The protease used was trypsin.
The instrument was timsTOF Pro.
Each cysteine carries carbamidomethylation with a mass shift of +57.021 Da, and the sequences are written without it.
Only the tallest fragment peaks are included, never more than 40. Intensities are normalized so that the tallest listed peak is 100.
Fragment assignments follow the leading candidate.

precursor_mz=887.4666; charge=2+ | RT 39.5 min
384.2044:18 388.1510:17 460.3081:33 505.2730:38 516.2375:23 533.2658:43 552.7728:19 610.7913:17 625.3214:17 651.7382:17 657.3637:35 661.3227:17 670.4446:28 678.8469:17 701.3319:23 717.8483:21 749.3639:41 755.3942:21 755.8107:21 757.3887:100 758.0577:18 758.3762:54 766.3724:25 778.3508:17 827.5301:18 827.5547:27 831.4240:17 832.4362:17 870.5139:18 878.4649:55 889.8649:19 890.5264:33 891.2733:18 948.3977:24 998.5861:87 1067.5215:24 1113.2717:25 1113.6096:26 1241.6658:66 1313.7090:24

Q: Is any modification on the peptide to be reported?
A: No modification to report.

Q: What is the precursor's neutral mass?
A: From (m/z − 1.00728) × 2 we get 1772.919 Da.

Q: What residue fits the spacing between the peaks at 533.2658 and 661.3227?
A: It works out to 128.0569, which fits glutamine (Q) (residue mass 128.0586).

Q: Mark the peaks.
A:
460.3081: y4+
670.4446: y6+
998.5861: y9+
1113.6096: y10+
1241.6658: y11+
757.3887: y14++
533.2658: b5+
661.3227: b6+
948.3977: b9+
701.3319: b13++
516.2375: b5-NH3+
749.3639: b14-NH3++
505.2730: a5+
878.4649: precursor-H2O++

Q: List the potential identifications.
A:
#1 LFSNAQDGDRPLSILK, probability 99%

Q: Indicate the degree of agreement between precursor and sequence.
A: theoretical_mz=887.4783; error=-13.2 ppm.

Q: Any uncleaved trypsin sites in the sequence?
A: None were missed.

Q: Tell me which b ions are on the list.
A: b5, b6, b9 and b13.